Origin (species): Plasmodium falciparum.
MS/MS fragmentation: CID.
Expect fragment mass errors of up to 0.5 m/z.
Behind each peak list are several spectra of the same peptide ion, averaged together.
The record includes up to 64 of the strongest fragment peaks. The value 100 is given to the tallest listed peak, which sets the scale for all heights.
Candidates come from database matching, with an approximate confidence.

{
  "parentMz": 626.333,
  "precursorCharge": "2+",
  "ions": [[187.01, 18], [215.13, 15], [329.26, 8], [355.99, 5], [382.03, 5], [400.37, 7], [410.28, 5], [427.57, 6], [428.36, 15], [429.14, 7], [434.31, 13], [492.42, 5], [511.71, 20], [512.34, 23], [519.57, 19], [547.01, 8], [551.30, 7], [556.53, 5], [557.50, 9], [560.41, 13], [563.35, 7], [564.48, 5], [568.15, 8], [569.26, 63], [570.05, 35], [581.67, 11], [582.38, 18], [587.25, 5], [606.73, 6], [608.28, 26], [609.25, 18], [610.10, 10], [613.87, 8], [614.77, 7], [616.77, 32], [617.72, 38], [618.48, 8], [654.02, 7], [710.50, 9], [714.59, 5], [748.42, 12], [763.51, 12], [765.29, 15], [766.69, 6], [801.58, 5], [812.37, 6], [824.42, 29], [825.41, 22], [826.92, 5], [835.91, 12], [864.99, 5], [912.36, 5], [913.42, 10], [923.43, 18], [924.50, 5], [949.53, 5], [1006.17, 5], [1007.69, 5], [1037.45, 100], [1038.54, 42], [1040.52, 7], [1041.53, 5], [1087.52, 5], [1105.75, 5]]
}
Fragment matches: 434.31 = y4, 710.50 = y6, 824.42 = y7, 923.43 = y8, 1037.45 = y9, 519.57 = y9^2, 215.13 = b2, 329.26 = b3, 428.36 = b4, 1105.75 = b10, 563.35 = y5-18, 410.28 = b4-18, 1087.52 = b10-18, 187.01 = a2, 400.37 = a4, 617.72 = precursor-18^2, 924.50 = y8 13C, 1038.54 = y9 13C
Plausible peptides:
1) TINVNEFSSIK (0.99)
Calculated mass: 1250.6507 Da | Share of listed intensity explained: 40% | Backbone bonds with an ion: 6 of 10